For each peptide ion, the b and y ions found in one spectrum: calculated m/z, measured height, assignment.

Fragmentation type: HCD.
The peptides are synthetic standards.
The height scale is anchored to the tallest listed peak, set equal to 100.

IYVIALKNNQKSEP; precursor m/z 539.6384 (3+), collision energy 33
116.0706 70 y1
277.1547 100 b2
376.2231 30 b3
460.2402 10 y4
472.7434 14 y8^2
529.2855 24 y9^2
564.8040 46 y10^2
588.2988 5 y5
621.3461 52 y11^2
670.8802 77 y12^2
702.3417 5 y6
752.4119 31 y13^2
816.3846 20 y7
944.4796 20 y8
1057.5636 9 y9
1128.6007 17 y10

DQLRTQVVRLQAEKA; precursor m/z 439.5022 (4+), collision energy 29
218.1499 7 y2
244.0928 21 b2
347.1925 1 y3
357.1768 2 b3
381.2278 2 y10^3
408.2403 3 y7^2
418.2296 2 y4
457.7745 24 y8^2
466.9440 28 y12^3
504.6387 100 y13^3
507.3087 22 y9^2
513.2780 2 b4
513.2864 2 b13^3
546.2882 1 y5
547.3250 4 y14^3
621.8619 3 y11^2
769.4259 1 b13^2

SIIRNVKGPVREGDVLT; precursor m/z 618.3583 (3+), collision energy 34
120.0655 17 y1
201.1234 2 b2
233.1496 5 y2
292.6794 1 b5^2
314.2074 1 b3
342.2136 1 b6^2
406.2610 1 b7^2
434.7718 2 b8^2
470.3085 1 b4
483.2982 1 b9^2
584.3515 3 b5
610.8829 1 b11^2
675.4042 1 b12^2
683.4199 4 b6
703.9150 1 b13^2
761.4285 100 b14^2
770.4337 1 y14^2
810.9626 22 b15^2
826.9758 1 y15^2
867.5047 7 b16^2
888.4785 1 y8
985.5313 1 y9
1042.5527 2 y10
1170.6477 1 y11